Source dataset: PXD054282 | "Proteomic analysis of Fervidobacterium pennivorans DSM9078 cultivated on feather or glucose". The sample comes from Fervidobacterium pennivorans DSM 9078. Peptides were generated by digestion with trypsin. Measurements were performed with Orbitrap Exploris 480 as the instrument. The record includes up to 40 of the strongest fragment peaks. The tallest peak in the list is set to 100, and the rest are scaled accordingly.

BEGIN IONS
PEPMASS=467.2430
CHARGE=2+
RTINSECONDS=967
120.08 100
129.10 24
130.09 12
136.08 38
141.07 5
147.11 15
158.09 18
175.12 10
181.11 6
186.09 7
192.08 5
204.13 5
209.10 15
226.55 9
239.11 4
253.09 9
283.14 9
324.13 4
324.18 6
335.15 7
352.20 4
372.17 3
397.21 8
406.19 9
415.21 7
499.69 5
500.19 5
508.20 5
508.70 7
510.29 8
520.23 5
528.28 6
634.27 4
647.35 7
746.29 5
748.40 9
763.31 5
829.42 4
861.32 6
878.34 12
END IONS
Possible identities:
* NATHISYK [99%]
Mods: none; Calculated mass: 932.4716 Da; Precursor error: -0.1 ppm; Share of listed intensity explained: 38%; Bond coverage: 5 of 7; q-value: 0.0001; Observed mass: 932.471 Da; Residues the ladder does not order: N1-A2, S6-Y7
Peak annotations: y1-H2O 129.10; y1-NH3 130.09; imm. Y 136.08; y1 147.11; a2 158.09; b2 186.09; y5 2+ 324.18; internal THI 352.20; y3 397.21; b4-H2O 406.19; y4 510.29; y5 647.35; y6 748.40